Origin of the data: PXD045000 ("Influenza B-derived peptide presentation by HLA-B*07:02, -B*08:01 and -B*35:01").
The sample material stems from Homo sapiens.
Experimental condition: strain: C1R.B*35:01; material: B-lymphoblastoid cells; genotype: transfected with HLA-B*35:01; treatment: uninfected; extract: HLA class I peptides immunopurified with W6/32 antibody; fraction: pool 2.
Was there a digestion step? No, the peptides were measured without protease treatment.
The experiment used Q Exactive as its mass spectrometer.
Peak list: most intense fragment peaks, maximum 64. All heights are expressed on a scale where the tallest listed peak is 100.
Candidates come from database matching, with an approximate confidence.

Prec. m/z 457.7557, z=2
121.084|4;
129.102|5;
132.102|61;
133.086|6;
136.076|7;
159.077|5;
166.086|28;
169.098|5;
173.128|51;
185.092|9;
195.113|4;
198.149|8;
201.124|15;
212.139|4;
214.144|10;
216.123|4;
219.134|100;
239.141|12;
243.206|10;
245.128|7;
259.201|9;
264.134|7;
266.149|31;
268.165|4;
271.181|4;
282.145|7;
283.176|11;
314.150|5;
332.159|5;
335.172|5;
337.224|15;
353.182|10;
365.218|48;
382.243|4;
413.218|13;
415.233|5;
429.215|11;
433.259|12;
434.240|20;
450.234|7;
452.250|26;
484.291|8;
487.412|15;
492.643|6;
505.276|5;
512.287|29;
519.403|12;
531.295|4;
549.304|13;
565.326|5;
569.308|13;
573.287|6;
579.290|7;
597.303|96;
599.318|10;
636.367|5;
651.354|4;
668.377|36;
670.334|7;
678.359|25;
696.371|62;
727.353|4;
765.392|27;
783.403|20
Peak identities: [(132.102, "y1 +I"), (219.134, "y2 +S"), (245.128, "b2 +FP"), (332.159, "b3 +S"), (429.215, "b4 +P"), (597.303, "b6 +PA"), (696.371, "b7 +V"), (783.403, "b8 +S"), (201.124, "y2-H2O"), (314.150, "b3-H2O"), (579.290, "b6-H2O"), (678.359, "b7-H2O"), (765.392, "b8-H2O"), (569.308, "a6"), (668.377, "a7"), (169.098, "internal-PA"), (185.092, "internal-PS"), (195.113, "internal-PP"), (264.134, "internal-PSP-H2O"), (266.149, "internal-PPA"), (268.165, "internal-PAV"), (282.145, "internal-PSP"), (353.182, "internal-SPPA"), (365.218, "internal-PPAV"), (450.234, "internal-PSPPA"), (452.250, "internal-PPAVS"), (549.304, "internal-PSPPAV")]
Proposed peptide: FPSPPAVSI - 98%
Mods: none
Molecular formula: C44H67N9O12
Precursor mass error: +6.5 ppm
Intensity explained: 64%
Backbone bonds with an ion: 6 of 8
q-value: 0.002
Source protein: Pogo transposable element with ZNF domain (POGZ, Q7Z3K3)
Residues: 290-298
Neutral mass: 913.497 Da
Order not shown by the fragments: F1-P2, P5-A6